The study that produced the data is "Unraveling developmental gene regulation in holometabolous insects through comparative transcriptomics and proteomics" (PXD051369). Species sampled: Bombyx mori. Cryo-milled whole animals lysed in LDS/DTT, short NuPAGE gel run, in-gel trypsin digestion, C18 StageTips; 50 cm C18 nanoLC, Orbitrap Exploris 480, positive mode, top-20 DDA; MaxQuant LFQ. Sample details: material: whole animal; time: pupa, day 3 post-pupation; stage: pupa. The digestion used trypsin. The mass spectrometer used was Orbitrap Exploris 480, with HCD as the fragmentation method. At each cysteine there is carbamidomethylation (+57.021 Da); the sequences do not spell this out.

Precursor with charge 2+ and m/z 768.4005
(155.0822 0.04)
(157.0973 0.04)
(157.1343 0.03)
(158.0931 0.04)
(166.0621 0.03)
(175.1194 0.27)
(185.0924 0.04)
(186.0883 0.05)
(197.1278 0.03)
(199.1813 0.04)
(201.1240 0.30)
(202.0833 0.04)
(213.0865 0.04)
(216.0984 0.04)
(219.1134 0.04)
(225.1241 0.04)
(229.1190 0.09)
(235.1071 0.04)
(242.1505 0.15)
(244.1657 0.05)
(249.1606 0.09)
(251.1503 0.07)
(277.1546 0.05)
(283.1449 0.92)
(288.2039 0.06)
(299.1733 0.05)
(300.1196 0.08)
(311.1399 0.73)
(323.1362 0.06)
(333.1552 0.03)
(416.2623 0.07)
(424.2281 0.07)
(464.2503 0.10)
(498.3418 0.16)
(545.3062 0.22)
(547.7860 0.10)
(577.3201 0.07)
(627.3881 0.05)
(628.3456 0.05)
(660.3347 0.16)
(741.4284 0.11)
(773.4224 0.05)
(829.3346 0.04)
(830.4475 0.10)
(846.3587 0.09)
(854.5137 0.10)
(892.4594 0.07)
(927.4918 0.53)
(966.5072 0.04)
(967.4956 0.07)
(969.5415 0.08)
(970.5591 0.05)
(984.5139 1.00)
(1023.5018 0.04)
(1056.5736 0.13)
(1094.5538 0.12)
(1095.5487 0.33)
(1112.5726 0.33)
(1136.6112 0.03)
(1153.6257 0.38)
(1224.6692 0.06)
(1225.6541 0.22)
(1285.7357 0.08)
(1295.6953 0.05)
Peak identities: y(1) 175.1194; y(2) 288.2039; y(3) 416.2623; y(4) 545.3062; y(5) 660.3347; y(6) 773.4224; y(8) 927.4918; y(8)++ 464.2503; y(9) 984.5139; y(10) 1112.5726; y(11) 1225.6541; b(2) 311.1399; b(3) 424.2281; y(1)-NH3 158.0931; y(9)-H2O 966.5072; y(9)-NH3 967.4956; y(10)-H2O 1094.5538; y(10)-NH3 1095.5487; y(10)-H2O++ 547.7860; a(2) 283.1449; GP internal 155.0822; QG internal 186.0883; LD-CO internal 201.1240; LD internal 229.1190; IQ internal 242.1505; YI-CO internal 249.1606; YI internal 277.1546; IQG internal 299.1733
Proposed sequence: FYIQGPGLDEQLR
P(correct): 0.99
Molecular formula: C70H106N18O21
Error: +5.5 ppm
Backbone bonds with an ion: 10 of 12
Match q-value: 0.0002
Residues whose order the peaks leave open: F1-Y2, P6-G7